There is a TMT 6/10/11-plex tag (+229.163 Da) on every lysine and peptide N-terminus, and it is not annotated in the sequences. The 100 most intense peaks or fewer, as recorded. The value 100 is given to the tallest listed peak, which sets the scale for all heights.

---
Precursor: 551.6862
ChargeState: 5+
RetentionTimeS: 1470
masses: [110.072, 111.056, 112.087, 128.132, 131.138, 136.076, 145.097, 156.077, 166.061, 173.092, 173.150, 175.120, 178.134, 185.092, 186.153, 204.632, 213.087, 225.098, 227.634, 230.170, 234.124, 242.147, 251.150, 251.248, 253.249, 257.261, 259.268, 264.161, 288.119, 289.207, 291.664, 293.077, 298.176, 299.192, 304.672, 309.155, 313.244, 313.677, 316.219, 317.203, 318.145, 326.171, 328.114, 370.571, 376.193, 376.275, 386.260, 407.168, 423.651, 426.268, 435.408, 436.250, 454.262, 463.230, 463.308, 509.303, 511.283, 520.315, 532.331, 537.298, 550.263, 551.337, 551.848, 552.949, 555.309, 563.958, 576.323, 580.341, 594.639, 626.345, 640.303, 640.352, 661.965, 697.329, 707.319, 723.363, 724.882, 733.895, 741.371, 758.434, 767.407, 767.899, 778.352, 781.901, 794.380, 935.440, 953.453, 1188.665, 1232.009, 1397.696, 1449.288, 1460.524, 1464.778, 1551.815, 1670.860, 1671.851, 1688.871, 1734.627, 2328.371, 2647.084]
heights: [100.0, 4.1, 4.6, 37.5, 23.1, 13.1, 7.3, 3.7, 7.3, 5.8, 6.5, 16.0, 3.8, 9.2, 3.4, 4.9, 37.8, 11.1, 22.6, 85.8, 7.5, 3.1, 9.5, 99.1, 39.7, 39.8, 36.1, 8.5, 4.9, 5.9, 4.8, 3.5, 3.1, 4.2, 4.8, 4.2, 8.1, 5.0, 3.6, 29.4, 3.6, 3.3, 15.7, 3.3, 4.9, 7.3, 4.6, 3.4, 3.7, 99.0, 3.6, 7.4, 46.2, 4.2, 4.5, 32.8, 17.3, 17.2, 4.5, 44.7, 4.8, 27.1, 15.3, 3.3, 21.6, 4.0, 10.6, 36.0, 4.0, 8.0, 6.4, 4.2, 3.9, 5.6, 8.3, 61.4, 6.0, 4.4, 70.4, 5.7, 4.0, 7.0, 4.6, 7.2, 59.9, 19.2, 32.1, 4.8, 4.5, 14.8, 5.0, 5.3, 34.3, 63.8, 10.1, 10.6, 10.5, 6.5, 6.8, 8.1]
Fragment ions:
175.120 → y1
376.193 → y3
640.303 → y5
697.329 → y6
794.380 → y7
576.323 → y8^2
640.352 → y9^2
1464.778 → y11
1551.815 → y12
1688.871 → y13
317.203 → b1
454.262 → b2
227.634 → b2^2
555.309 → b3
626.345 → b4
313.677 → b4^2
741.371 → b5
953.453 → b7
767.407 → y12-H2O^2
767.899 → y12-NH3^2
1670.860 → y13-H2O
436.250 → b2-H2O
537.298 → b3-H2O
304.672 → b4-H2O^2
723.363 → b5-H2O
935.440 → b7-H2O
289.207 → a1
426.268 → a2
145.097 → TA-CO internal
173.092 → TA internal
185.092 → DP-CO internal
213.087 → DP internal
225.098 → HS internal
251.150 → IH internal
288.119 → TAD internal
318.145 → PGY internal
326.171 → PDI internal
328.114 → DPD internal
463.230 → PDIH internal
550.263 → PDIHS internal
110.072 → H immonium
112.087 → R-NH3 immonium
136.076 → Y immonium
230.170 → cleaved tag
128.132 → reporter ion
131.138 → reporter ion
1671.851 → y13-H2O+i
Top hit: SHTADPDIHSGQQKPGYTNSR
Assignment confidence: near certain, 99%
Molecular formula: C111[13C]8H186N34[15N]2O39
Theoretical neutral mass: 2753.3887 Da
Error: +2.1 ppm
Backbone bonds with an ion: 16 of 20
Observed mass: 2753.395 Da
Order not shown by the fragments: P6-D7, G11-Q12, Y17-T18, N19-S20

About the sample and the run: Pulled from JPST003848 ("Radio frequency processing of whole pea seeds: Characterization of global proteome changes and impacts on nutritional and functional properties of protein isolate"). Taxonomy: Lathyrus oleraceus subsp. oleraceus. Conditions of this sample: material: seed protein isolate. Proteins were digested with trypsin. Mass spectrometer: Q Exactive.